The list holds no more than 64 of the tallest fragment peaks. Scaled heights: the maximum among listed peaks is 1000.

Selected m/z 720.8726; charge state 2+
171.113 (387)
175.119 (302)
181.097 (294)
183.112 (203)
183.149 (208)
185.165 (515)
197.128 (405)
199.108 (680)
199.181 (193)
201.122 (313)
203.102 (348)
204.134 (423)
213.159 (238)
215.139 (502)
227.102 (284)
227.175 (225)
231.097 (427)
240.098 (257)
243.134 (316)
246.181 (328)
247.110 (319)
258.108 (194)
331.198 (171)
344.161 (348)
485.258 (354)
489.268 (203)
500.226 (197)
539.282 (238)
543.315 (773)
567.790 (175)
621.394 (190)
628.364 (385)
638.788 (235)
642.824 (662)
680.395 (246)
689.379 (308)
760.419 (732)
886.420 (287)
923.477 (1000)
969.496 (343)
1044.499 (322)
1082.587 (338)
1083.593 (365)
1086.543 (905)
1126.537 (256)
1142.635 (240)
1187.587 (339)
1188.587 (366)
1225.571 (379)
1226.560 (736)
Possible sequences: {"GVPTYYASINEVK": "99%"}
Formula: C66H101N15O21; Calculated monoisotopic mass: 1439.7296 Da; Error: +0.7 ppm; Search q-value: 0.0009; From protein: DNA polymerase III subunit alpha (dnaE, O67125); Protein positions: 148-160; Species: Aquifex aeolicus; Observed mass: 1439.731 Da
Annotated peaks: y2+ = 246.181, y4+ = 489.268, y6+ = 689.379, y7+ = 760.419, y8+ = 923.477, y9+ = 1086.543, y10+ = 1187.587, y11++ = 642.824, y10+ isotope = 1188.587

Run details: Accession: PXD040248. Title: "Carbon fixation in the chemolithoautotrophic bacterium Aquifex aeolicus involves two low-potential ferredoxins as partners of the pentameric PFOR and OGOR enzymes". This one is from Aquifex aeolicus. The digestion used trypsin. Acquisition details: instrument Q Exactive, fragmentation HCD.